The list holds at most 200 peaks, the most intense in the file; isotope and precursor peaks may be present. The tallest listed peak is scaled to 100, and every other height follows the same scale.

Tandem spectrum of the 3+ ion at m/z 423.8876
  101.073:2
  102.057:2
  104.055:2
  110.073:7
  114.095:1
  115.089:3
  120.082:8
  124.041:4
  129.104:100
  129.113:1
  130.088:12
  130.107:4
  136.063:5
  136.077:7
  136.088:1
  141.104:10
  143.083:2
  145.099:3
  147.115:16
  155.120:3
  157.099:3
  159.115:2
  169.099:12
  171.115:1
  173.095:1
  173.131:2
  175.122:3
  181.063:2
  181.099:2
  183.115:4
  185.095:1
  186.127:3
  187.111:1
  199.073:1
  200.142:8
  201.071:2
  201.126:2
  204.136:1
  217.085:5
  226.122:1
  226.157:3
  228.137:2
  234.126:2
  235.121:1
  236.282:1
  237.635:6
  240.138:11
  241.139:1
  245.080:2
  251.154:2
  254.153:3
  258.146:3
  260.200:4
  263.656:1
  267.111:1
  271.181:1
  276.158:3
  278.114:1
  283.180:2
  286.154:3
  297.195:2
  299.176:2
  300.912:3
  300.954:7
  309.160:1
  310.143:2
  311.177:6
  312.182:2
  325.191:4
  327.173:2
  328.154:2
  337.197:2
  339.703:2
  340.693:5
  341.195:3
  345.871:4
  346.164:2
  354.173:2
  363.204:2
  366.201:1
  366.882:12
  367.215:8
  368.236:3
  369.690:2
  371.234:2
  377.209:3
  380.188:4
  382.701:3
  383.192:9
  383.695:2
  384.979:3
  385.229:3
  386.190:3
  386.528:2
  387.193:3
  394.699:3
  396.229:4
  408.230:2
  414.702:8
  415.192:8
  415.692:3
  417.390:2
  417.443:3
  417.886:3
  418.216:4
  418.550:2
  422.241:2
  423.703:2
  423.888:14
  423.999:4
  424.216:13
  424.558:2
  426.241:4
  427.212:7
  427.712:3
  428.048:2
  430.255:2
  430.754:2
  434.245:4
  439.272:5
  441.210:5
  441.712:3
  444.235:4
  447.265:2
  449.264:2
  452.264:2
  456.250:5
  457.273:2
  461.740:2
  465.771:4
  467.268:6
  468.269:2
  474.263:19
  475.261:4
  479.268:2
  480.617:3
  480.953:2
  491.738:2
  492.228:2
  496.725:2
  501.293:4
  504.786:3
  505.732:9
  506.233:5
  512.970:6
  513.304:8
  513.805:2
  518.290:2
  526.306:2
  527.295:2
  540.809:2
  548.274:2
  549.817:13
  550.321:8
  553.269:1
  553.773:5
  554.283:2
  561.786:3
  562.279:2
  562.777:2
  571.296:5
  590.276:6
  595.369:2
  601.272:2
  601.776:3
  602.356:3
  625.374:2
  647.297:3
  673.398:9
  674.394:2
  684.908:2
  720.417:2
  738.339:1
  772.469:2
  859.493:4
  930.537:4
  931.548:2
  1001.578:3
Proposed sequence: FNRGDGPHEIK, 99%
Molecular formula: C55H84N18O17 | Calculated monoisotopic mass: 1268.6262 Da | Share of listed intensity explained: 31% | Observed mass: 1268.641 Da
Fragment ions:
102.057	E immonium
110.073	H immonium
120.082	F immonium
129.104	y1-H2O
130.088	y1-NH3
130.107	y1-H2O iso1
147.115	y1
234.126	a2
260.200	y2
263.656	y4^2+
340.693	y6^2+
341.195	y6^2+ iso1
371.234	y3-H2O
417.886	parent-H2O^3+
418.216	parent-NH3^3+
418.550	parent-NH3^3+ iso1
423.888	parent^3+
441.210	b8^2+
441.712	b8^2+ iso1
496.725	b9-H2O^2+
505.732	b9^2+
506.233	b9^2+ iso1
526.306	y4
553.269	b10-H2O^2+
562.279	b10^2+
562.777	b10^2+ iso1
590.276	b5
647.297	b6

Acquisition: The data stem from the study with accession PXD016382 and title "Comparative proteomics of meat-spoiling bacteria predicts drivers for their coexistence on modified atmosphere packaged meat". Sample conditions: material: bacterial cells; medium: meat simulation medium; time: exponential growth phase. enzyme=trypsin. Instrument = Q Exactive HF-X; fragmentation = HCD.